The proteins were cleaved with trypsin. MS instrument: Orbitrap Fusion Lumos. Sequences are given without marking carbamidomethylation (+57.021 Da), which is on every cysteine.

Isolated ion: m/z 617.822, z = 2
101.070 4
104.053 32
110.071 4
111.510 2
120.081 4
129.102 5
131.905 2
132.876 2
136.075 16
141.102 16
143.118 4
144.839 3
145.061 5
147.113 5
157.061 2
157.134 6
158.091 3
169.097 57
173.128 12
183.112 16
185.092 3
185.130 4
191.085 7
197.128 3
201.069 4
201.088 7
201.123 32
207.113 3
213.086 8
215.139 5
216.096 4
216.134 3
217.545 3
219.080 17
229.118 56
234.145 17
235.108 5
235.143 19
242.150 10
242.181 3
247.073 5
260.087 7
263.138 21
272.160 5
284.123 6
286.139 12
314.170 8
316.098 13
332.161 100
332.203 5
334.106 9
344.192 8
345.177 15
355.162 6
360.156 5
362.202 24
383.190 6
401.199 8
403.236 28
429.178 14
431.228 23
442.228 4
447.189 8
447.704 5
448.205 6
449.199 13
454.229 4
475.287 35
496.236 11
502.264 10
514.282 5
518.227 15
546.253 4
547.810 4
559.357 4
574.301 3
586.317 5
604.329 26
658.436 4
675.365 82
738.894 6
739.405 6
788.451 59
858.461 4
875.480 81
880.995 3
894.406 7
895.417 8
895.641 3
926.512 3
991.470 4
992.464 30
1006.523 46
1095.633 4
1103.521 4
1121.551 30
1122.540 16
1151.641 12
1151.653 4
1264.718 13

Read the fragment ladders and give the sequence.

The precursor at m/z 617.822 with charge 2+ has a neutral mass of 1233.629 Da.

y ladder from the C-terminus, baseline water + proton = 19.018:
y1 147.113: +128.095 = K
y2 234.145: +87.032 = S
y3 362.202: +128.057 = Q
y4 475.287: +113.085 = L/I
y5 604.329: +129.042 = E
y6 675.365: +71.036 = A
y7 788.451: +113.086 = L/I
y8 875.480: +87.029 = S
y9 1006.523: +131.043 = M
y10 1121.551: +115.028 = D
Subtract the last y ion from the whole peptide (MH+): 113.09 = L/I

Starting from a proton (1.007), the b series reads from the N-terminus:
b2 229.118: +228.111 = a gap that fits D + L/I, or E + V, or M + P (order open)
b3 360.156: +131.038 = M
b4 447.189: +87.033 = S

This spectrum was matched to IDMSLAELQSK, which has a computed mass of 1233.627 Da. The masses do not tell L from I, so that choice is not read from the ladders.

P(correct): 99%
Marked peaks: 332.161 = a3 | 675.365 = y6 | 875.480 = y8 | 788.451 = y7 | 229.118 = b2 | 1006.523 = y9 | 475.287 = y4 | 104.053 = imm M | 201.123 = a2 | 1121.551 = y10 | 604.329 = y5 | 362.202 = y3 | 234.145 = y2 | 219.080 = internal MS | 345.177 = y3-NH3 | 429.178 = b4-H2O | 316.098 = internal DMS-H2O | 242.150 = internal LQ | 334.106 = internal DMS | 344.192 = y3-H2O | 401.199 = internal SLAE | 447.189 = b4 | 314.170 = internal LAE | 191.085 = internal MS-CO | 201.088 = internal AE | 157.134 = internal LA-CO | 272.160 = internal SLA | 586.317 = y5-H2O | 129.102 = y1-H2O | 360.156 = b3 | 247.073 = internal DM | 147.113 = y1 | 442.228 = internal AELQ | 185.130 = internal LA | 201.069 = internal MS-H2O | 858.461 = y8-NH3 | 216.096 = internal QS | 101.070 = imm Q | 216.134 = y2-H2O